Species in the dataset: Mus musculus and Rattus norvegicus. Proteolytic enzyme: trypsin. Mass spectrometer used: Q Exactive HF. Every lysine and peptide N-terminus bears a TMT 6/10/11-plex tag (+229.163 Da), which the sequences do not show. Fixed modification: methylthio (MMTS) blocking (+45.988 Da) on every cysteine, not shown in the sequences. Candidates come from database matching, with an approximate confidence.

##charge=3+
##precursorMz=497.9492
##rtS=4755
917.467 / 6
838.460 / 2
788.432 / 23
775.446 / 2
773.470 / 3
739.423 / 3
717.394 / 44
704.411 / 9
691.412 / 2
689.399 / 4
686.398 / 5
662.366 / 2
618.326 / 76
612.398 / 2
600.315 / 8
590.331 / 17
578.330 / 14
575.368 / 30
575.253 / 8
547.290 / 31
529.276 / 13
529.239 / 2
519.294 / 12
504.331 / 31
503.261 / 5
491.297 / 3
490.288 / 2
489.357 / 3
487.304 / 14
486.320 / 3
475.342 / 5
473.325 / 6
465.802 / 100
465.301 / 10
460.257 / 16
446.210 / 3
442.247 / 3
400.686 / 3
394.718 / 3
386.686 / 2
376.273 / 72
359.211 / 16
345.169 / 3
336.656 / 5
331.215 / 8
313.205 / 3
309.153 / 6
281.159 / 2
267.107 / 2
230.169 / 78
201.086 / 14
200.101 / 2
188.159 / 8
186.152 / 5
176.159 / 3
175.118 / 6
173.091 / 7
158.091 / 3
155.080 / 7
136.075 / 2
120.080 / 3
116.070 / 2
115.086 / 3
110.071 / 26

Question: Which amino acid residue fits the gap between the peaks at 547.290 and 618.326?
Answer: A residue mass of 71.037, that of alanine (A), matches the observed gap of 71.036.

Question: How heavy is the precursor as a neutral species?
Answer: Neutral mass: 1490.826 Da; formula: (m/z − 1.00728) × 3.

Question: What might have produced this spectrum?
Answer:
1. ETSAVAEAQK (high)

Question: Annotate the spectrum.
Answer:
173.091  int(AE-CO)
200.101  int(AQ)
201.086  int(AE)
230.169  intact tag
331.215  a1
359.211  b1
376.273  y1
442.247  b2-H2O
460.257  b2
486.320  y2-H2O
487.304  y2-NH3
504.331  y2
519.294  a3
529.276  b3-H2O
547.290  b3
575.368  y3
590.331  a4
600.315  b4-H2O
618.326  b4
686.398  y4-H2O
689.399  a5
704.411  y4
717.394  b5
775.446  y5
788.432  b6
917.467  b7